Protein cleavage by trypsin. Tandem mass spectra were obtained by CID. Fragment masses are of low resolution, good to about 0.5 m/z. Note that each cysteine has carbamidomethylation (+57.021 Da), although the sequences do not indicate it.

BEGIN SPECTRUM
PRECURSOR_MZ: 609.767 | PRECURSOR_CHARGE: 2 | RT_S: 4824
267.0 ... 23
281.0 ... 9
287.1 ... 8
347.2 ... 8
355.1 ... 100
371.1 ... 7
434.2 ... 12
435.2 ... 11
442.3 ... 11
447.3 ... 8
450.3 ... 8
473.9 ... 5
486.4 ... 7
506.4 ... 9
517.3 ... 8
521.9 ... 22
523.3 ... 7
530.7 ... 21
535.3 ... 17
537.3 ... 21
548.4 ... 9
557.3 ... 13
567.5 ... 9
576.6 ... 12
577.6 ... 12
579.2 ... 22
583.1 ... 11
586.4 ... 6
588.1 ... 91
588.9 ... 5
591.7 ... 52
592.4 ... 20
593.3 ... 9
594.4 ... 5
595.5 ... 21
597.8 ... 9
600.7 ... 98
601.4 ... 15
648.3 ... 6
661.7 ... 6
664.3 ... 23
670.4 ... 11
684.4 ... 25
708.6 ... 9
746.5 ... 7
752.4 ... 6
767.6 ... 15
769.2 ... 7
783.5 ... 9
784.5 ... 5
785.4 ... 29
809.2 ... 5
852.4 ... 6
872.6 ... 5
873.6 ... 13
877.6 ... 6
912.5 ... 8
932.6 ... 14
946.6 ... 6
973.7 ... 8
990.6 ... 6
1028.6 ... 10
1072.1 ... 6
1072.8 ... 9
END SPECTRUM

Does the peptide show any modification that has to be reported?
Yes, it bears carbamylation on the N-terminus.

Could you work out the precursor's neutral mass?
The neutral mass is 1217.519 Da, from (m/z − 1.00728) × 2.

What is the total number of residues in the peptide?
10 residues long.

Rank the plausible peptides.
[Carbamyl]-DQFTFSTDSK
Certainty: probable
Runners-up: none found

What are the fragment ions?
287.1 b2, 434.2 b3, 450.3 y4, 517.3 b4-H2O, 535.3 b4, 537.3 y5, 600.7 parent-H2O++, 664.3 b5-H2O, 684.4 y6, 752.4 b6-NH3, 785.4 y7, 852.4 b7-H2O, 932.6 y8